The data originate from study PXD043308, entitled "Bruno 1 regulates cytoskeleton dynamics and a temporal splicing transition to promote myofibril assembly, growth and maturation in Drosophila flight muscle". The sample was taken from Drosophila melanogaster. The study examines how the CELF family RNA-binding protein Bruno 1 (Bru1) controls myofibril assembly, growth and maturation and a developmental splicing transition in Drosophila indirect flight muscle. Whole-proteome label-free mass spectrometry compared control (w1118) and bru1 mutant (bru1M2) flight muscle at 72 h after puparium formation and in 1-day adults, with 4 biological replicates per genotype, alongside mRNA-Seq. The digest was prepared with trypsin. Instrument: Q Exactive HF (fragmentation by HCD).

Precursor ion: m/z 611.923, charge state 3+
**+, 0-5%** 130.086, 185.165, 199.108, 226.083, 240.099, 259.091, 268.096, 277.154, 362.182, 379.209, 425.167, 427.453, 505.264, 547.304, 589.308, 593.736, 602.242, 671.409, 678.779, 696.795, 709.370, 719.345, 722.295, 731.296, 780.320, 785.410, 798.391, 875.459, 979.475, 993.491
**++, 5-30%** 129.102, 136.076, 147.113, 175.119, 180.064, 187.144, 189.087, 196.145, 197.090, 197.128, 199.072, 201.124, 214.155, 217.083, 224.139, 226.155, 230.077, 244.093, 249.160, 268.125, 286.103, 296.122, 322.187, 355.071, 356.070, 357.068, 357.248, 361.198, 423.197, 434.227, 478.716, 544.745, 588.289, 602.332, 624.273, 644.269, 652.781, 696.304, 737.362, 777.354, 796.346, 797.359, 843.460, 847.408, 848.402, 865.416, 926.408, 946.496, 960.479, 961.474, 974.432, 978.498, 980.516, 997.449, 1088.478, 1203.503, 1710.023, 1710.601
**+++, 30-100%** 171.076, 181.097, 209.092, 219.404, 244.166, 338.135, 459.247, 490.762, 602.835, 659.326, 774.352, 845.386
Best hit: EPESSTDNEADAEHFR
Estimated probability: 0.99
Runners-up: none
Theoretical neutral mass: 1832.7449 Da; Backbone bonds with an ion: 11 of 15; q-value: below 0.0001; Protein: Nucleosome assembly protein NAP-1 (Nap1, Q24150); Residues the ladder does not order: E1-S5
Explained peaks: 175.119 y_1 +R; 322.187 y_2 +F; 459.247 y_3 +H; 588.289 y_4 +E; 659.326 y_5 +A; 774.352 y_6 +D; 845.386 y_7 +A; 423.197 y_7++; 974.432 y_8 +E; 1088.478 y_9 +N; 544.745 y_9++; 1203.503 y_10 +D; 652.781 y_11++ +T; 478.716 y_8-H2O++; 593.736 y_10-NH3++; 644.269 y_11-NH3++; 731.296 y_13-NH3++; 209.092 b_2-H2O; 338.135 b_3-H2O; 425.167 b_4-H2O; 199.108 a_2